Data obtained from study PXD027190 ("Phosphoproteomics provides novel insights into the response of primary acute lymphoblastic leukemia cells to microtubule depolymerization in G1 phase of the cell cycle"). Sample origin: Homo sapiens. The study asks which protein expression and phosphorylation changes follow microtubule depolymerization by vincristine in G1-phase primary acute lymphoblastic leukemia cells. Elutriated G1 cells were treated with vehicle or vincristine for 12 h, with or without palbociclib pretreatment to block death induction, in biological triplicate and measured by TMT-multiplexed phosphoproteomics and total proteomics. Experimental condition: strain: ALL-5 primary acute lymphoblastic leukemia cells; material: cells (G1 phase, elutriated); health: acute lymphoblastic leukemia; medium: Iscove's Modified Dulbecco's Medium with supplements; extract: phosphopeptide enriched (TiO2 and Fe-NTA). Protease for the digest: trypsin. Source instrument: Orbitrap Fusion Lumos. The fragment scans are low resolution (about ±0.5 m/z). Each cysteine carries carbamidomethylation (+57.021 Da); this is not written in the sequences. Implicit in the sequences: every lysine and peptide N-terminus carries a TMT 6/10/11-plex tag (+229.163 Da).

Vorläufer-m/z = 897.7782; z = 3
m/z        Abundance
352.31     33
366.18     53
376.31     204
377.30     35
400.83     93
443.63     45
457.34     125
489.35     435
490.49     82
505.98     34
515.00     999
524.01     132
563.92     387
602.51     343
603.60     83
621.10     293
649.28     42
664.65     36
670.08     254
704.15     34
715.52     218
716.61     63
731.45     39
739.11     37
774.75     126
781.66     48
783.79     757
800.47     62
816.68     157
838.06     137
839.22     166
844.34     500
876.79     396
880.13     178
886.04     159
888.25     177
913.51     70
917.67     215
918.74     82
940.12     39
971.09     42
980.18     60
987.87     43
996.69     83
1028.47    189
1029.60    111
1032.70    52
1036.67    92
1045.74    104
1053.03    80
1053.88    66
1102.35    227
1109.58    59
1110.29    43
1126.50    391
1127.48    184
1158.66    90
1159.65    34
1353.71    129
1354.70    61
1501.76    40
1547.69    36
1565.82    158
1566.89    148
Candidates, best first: {"ERSES(ph)LDPDSSM(ox)DTTLILK": "65%", "ERS(ph)ESLDPDSSM(ox)DTTLILK": "35%"}
Measured neutral mass: 2690.313 Da
Fragment annotation (top candidate):
366.18  b4^2
376.31  y1
377.30  y1+i
400.83  b5-H3PO4^2
457.34  b6-H3PO4^2
489.35  y2
490.49  y2+i
515.00  b7-H3PO4^2
563.92  b7^2
602.51  y3
603.60  y3+i
621.10  b9-H3PO4^2
664.65  b10-H3PO4^2
670.08  b9^2
715.52  y4
716.61  y4+i
731.45  b4
781.66  b12-H3PO4^2
783.79  y12^2
800.47  b5-H3PO4
816.68  y5
839.22  b13-H3PO4^2
913.51  b6-H3PO4
917.67  y6
918.74  y6+i
940.12  b15-H3PO4^2
996.69  b16-H3PO4^2 or y16-H3PO4^2
1028.47  b7-H3PO4
1029.60  b7-H3PO4+i
1032.70  y7
1036.67  b16-H2O^2 or y16-H2O^2
1045.74  y16^2 or b16^2
1053.03  b17-H3PO4^2
1102.35  b17^2
1126.50  b7
1127.48  b7+i
1158.66  b18^2
1353.71  y10
1354.70  y10+i
1565.82  y12
1566.89  y12+i